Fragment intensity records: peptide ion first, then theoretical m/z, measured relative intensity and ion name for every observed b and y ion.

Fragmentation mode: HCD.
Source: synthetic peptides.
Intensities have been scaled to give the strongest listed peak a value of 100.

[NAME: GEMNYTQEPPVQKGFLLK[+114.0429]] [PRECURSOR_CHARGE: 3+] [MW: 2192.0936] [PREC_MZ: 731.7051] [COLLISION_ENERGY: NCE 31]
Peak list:
* 187.071=32 b2
* 261.156=80 y1
* 318.112=10 b3
* 374.240=37 y2
* 432.155=7 b4
* 487.324=8 y3
* 572.348=7 y9++
* 595.218=11 b5
* 620.874=100 y10++
* 634.392=2 y4
* 685.396=3 y11++
* 691.414=4 y5
* 696.266=3 b6
* 799.949=6 y13++
* 819.509=9 y6
* 881.480=5 y14++
* 938.502=3 y15++
* 947.567=7 y7
* 953.367=3 b8
* 1046.636=3 y8
* 1143.688=15 y9
* 1240.741=46 y10
* 1369.784=3 y11
//

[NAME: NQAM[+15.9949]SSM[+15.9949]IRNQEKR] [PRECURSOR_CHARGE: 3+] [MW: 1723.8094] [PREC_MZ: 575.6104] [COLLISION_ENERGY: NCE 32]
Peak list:
* 175.119=11 y1
* 243.109=41 b2
* 303.214=16 y2
* 314.146=14 b3
* 415.733=1 y6++
* 461.181=2 b4
* 472.275=3 y7++
* 526.237=2 b9++
* 545.793=3 y8++
* 560.315=2 y4
* 589.309=12 y9++
* 632.825=39 y10++
* 706.343=48 y11++
* 741.861=100 y12++
* 805.891=2 y13++
//

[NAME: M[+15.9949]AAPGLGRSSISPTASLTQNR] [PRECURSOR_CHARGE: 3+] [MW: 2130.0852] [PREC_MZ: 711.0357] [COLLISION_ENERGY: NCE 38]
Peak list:
* 175.119=10 y1
* 219.080=71 b2
* 289.162=3 y2
* 290.117=32 b3
* 417.220=3 y3
* 494.265=2 y9++
* 518.268=13 y4
* 631.352=6 y5
* 718.384=16 y6
* 787.916=5 y15++
* 789.421=16 y7
* 844.458=3 y16++
* 872.969=7 y17++
* 890.469=12 y8
* 921.495=100 y18++
* 944.462=2 b10
* 957.014=16 y19++
* 987.522=21 y9
* 992.532=7 y20++
* 1057.546=3 b11
* 1074.554=11 y10
* 1144.578=1 b12
* 1187.638=1 y11
* 1274.670=3 y12
* 1361.702=4 y13
//

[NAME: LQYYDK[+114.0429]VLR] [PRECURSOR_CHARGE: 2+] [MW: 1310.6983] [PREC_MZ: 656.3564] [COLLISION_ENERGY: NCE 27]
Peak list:
* 175.119=6 y1
* 242.150=47 b2
* 288.203=4 y2
* 387.271=3 y3
* 405.213=9 b3
* 454.253=2 y6++
* 535.785=10 y7++
* 599.814=7 y8++
* 629.409=8 y4
* 683.304=1 b5
* 744.436=16 y5
* 907.500=33 y6
* 1070.563=100 y7
* 1137.594=1 b8
* 1198.621=2 y8
//

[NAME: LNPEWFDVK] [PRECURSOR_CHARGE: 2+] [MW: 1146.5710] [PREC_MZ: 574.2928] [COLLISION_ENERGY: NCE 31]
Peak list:
* 147.113=8 y1
* 228.134=32 b2
* 246.181=35 y2
* 361.208=6 y3
* 460.729=55 y7++
* 508.277=12 y4
* 517.751=2 y8++
* 694.356=29 y5
* 823.398=14 y6
* 920.451=100 y7
* 1034.494=3 y8
//

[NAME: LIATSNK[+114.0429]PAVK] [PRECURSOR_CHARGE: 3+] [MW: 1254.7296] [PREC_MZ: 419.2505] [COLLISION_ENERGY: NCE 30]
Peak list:
* 147.113=33 y1
* 207.639=7 y4++
* 227.175=27 b2
* 246.181=17 y2
* 298.213=4 b3
* 317.218=9 y3
* 385.730=3 y6++
* 414.271=100 y4
* 429.246=18 y7++
* 479.769=25 y8++
* 515.288=10 y9++
* 571.830=6 y10++
* 656.409=20 y5
* 770.452=17 y6
* 857.484=39 y7
* 958.532=13 y8
* 1029.569=4 y9
//

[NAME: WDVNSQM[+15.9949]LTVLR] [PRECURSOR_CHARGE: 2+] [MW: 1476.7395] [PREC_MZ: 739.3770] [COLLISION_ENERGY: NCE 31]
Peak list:
* 175.119=21 y1
* 288.203=29 y2
* 302.114=100 b2
* 387.271=22 y3
* 401.182=21 b3
* 438.752=2 y7++
* 482.268=4 y8++
* 488.319=33 y4
* 515.225=5 b4
* 539.290=3 y9++
* 588.824=4 y10++
* 601.403=29 y5
* 602.257=3 b5
* 748.439=27 y6
* 876.497=22 y7
* 963.529=45 y8
* 1077.572=53 y9
* 1176.641=19 y10
* 1291.667=16 y11
//

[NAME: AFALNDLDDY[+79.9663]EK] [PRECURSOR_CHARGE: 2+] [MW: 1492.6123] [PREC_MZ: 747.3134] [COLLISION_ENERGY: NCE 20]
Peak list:
* 219.113=26 b2
* 290.150=78 b3
* 403.234=19 b4
* 517.277=20 b5
* 546.200=14 y8++
* 602.742=19 y9++
* 638.261=100 y10++
* 749.239=86 y5
* 862.323=61 y6
* 977.350=23 y7
* 1091.393=97 y8
* 1204.477=49 y9
* 1275.514=30 y10
//

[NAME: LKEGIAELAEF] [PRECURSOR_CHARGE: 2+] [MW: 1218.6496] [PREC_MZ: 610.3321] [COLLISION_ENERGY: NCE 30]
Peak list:
* 166.086=100 y1
* 242.186=10 b2
* 295.129=16 y2
* 366.166=7 y3
* 371.229=4 b3
* 427.753=8 b8++
* 428.250=10 b4
* 463.271=2 b9++
* 479.250=3 y4
* 527.793=5 b10++
* 541.334=12 b5
* 612.372=13 b6
* 679.330=2 y6
* 741.414=38 b7
* 854.498=33 b8
* 925.535=51 b9
* 1054.578=37 b10
* 1106.573=3 y10
//

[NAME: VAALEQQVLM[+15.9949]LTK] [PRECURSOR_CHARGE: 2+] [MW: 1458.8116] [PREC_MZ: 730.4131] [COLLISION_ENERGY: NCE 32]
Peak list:
* 147.113=14 y1
* 171.113=71 b2
* 242.150=100 b3
* 248.160=21 y2
* 355.234=10 b4
* 361.245=18 y3
* 484.277=6 b5
* 488.778=3 y8++
* 508.280=30 y4
* 553.300=2 y9++
* 609.842=2 y10++
* 612.335=4 b6
* 621.364=42 y5
* 720.432=27 y6
* 740.394=7 b7
* 839.462=5 b8
* 848.491=26 y7
* 952.546=2 b9
* 976.550=36 y8
* 1099.582=1 b10
* 1105.592=49 y9
* 1218.676=15 y10
* 1289.713=11 y11
* 1360.750=3 y12
//

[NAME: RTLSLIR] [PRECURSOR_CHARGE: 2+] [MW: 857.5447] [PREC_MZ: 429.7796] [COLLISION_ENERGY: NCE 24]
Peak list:
* 175.119=100 y1
* 258.156=3 b2
* 286.182=1 b5++
* 288.203=2 y2
* 342.724=2 b6++
* 371.240=3 b3
* 401.287=2 y3
* 458.272=6 b4
* 488.319=6 y4
* 571.356=40 b5
* 601.403=11 y5
* 684.440=70 b6
* 702.451=30 y6
//

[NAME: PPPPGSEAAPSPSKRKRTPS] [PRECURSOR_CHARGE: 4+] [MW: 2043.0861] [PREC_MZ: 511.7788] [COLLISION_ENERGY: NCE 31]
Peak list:
* 195.113=1 b2
* 414.242=18 y11+++
* 437.921=2 y12+++
* 446.240=2 b5
* 528.817=10 y9++
* 533.272=4 b6
* 572.333=6 y10++
* 614.671=2 b18+++
* 617.334=1 y18+++
* 620.860=100 y11++
* 656.378=11 y12++
* 662.314=15 b7
* 691.897=9 y13++
* 733.352=14 b8
* 804.389=3 b9
//

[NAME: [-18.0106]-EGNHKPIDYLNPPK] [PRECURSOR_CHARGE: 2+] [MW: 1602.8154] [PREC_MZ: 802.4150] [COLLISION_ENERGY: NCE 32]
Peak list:
* 147.113=4 y1
* 244.166=27 y2
* 341.218=100 y3
* 420.163=23 b4
* 455.261=9 y4
* 518.746=3 b9++
* 548.258=50 b5
* 568.345=1 y5
* 575.288=3 b10++
* 632.309=3 b11++
* 645.310=2 b6
* 680.836=2 b12++
* 731.409=5 y6
* 758.394=3 b7
* 846.436=2 y7
* 873.421=5 b8
* 1036.485=3 b9
* 1056.572=26 y9
* 1149.569=4 b10
* 1184.667=3 y10
* 1263.612=15 b11
//